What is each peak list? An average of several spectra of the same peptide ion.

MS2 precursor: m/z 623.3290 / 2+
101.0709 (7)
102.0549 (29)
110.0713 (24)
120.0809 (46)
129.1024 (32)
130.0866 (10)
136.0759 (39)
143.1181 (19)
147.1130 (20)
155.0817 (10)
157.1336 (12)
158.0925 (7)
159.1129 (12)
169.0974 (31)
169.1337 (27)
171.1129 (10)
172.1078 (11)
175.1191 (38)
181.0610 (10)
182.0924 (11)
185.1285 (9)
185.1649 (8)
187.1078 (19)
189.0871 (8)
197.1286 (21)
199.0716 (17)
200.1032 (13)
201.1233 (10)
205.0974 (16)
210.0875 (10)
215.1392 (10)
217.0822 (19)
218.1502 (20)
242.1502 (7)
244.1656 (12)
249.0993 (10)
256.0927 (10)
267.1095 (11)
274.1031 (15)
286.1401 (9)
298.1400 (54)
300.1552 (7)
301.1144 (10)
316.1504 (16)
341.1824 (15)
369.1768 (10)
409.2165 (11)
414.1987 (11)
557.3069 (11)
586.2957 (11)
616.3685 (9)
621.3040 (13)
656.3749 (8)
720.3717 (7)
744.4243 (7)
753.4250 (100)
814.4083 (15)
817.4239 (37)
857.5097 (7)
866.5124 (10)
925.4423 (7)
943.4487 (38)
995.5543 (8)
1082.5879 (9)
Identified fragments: immonium E 102.05, y1-NH3 158.09, a2 159.11, b2-H2O 169.10, y1 175.12, b2 187.11, b3-H2O 298.14, b3 316.15, y7²⁺ 409.22, y5-CH4SO 557.31, y5 621.30, y6-CH4SO 656.37, y6 720.37, y7-CH4SO 753.43, y7 817.42, y8-CH4SO 866.51, y9-CH4SO 995.55, y10-CH4SO 1082.59
Rank 1: VSELPVLM(ox)GER (high, 99%)
PTMs: oxidation on M8 | Molecular formula: C53H92N14O18S | Matched intensity: 38% | Source protein: Multicopper oxidase CueO (cueO, P36649) | Location: 270-280 | Order not shown by the fragments: V1-S2, L7-E10

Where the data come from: The sample was prepared from Escherichia coli. MS/MS fragmentation: HCD.